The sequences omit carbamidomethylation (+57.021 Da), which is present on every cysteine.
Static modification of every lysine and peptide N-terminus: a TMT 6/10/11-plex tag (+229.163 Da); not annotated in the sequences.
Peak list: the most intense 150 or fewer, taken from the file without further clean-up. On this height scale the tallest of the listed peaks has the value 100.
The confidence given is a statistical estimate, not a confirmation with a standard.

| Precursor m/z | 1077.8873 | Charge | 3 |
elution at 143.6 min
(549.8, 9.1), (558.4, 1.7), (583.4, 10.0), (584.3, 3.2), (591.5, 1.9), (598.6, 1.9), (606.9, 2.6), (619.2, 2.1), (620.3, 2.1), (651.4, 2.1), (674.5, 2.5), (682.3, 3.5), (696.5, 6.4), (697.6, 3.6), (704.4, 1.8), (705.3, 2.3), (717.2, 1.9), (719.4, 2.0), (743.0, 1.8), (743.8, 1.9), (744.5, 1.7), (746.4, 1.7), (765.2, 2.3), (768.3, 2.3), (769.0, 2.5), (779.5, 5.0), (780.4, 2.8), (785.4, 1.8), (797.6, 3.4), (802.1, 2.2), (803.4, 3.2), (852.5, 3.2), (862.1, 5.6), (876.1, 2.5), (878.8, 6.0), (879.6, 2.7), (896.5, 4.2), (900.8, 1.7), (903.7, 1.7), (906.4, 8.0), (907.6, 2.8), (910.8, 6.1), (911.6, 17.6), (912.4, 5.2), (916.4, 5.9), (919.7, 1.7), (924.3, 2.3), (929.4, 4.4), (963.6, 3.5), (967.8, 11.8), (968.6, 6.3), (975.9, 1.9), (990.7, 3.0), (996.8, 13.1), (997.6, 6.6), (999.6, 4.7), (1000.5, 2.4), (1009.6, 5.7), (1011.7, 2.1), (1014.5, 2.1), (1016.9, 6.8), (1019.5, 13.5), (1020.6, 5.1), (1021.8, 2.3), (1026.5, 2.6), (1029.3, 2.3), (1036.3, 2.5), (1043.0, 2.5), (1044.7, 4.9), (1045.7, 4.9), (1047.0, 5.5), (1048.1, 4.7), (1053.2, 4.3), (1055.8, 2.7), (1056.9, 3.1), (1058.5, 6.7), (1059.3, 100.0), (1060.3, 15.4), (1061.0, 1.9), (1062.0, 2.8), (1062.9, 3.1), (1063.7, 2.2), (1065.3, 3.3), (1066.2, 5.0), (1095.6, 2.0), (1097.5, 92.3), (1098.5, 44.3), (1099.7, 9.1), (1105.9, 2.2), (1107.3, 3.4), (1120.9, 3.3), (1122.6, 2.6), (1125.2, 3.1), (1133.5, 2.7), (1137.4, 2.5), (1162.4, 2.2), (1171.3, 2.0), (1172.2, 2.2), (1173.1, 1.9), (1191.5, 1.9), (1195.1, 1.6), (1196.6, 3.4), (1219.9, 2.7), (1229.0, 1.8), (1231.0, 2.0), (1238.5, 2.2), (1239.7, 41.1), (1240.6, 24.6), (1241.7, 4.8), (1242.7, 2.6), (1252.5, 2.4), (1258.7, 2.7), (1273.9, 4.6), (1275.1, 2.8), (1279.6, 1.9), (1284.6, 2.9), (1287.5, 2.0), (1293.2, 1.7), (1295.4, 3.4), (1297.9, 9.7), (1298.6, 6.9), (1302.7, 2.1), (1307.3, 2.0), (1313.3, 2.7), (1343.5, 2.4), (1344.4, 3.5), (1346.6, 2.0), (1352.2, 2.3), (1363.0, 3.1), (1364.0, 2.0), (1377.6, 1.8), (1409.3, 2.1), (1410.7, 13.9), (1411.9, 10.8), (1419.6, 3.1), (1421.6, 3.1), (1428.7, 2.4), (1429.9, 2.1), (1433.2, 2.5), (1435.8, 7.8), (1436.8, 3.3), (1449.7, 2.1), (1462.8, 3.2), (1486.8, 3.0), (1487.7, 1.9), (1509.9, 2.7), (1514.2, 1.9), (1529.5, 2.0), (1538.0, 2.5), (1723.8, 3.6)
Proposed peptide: EIAEAYLGYPVTN(deam)AVITVPAYFNDSQR (0.75)
Neutral mass: 3230.640 Da
Fragment ions: 906.4: b6; 911.6: b15++; 929.4: y7; 967.8: b16++; 996.8: y18++; 1019.5: b7; 1020.6: b7 iso1; 1059.3: b18-H2O++; 1097.5: y9; 1098.5: y9 iso1; 1196.6: y10; 1239.7: b9; 1240.6: b9 iso1; 1297.9: y11; 1410.7: y12; 1435.8: b11; 1436.8: b11 iso1; 1509.9: y13

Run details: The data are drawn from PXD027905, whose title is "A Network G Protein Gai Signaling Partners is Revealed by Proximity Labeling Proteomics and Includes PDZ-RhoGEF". Source organism: Homo sapiens. Digested with trypsin. The peptide ions were fragmented by CID; the mass spectrometer was Orbitrap Fusion. Fragment m/z values are accurate only to about 0.5.